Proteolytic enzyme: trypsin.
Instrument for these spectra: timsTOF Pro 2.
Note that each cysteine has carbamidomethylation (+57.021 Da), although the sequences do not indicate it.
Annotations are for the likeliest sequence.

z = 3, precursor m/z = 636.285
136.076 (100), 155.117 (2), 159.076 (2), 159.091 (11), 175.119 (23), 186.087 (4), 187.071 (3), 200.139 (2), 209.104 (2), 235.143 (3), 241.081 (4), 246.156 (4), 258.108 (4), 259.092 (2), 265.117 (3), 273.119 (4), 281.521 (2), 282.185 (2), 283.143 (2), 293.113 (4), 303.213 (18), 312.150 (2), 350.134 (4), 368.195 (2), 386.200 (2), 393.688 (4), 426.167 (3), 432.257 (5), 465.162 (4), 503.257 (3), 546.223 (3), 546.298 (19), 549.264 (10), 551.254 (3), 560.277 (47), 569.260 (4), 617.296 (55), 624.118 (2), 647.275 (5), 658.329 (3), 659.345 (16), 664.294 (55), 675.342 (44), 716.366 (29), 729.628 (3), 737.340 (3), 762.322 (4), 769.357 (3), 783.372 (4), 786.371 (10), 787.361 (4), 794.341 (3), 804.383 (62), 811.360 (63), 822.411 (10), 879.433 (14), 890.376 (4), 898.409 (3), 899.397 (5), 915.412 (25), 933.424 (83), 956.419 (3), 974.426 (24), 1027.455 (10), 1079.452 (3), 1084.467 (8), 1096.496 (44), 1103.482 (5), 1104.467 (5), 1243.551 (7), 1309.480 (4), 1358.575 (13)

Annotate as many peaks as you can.
175.12 is y1, 303.21 is y2, 432.26 is y3, 546.30 is y4, 675.34 is y5, 804.38 is y6, 933.42 is y7, 1096.50 is y8, 1243.55 is y9, 1358.58 is y10, 200.14 is b2, 386.20 is b4, 549.26 is b5, 664.29 is b6, 811.36 is b7, 974.43 is b8, 1103.48 is b9, 786.37 is y6-H2O, 787.36 is y6-NH3, 393.69 is y6-H2O²⁺, 915.41 is y7-H2O, 1079.45 is y8-NH3, 368.20 is b4-H2O, 647.28 is b6-NH3, 794.34 is b7-NH3, 956.42 is b8-H2O, 159.08 is int AD-CO, 187.07 is int AD, 241.08 is int EE-H2O, 258.11 is int ADA, 259.09 is int EE, 265.12 is int YE-CO, 293.11 is int YE, 350.13 is int DAY, 426.17 is int YDF, 465.16 is int DAYD, 136.08 is imm. Y

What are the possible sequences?
KADAYDFYEEENEKR [99%]

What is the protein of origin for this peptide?
RNA helicase (GSPATT00013345001, A0D4B2), residues 172 to 186 (not unique: other genes encoding it, 1).

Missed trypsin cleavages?
2, after K1 and K14.

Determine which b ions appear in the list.
b2, b4, b5, b6, b7, b8 and b9.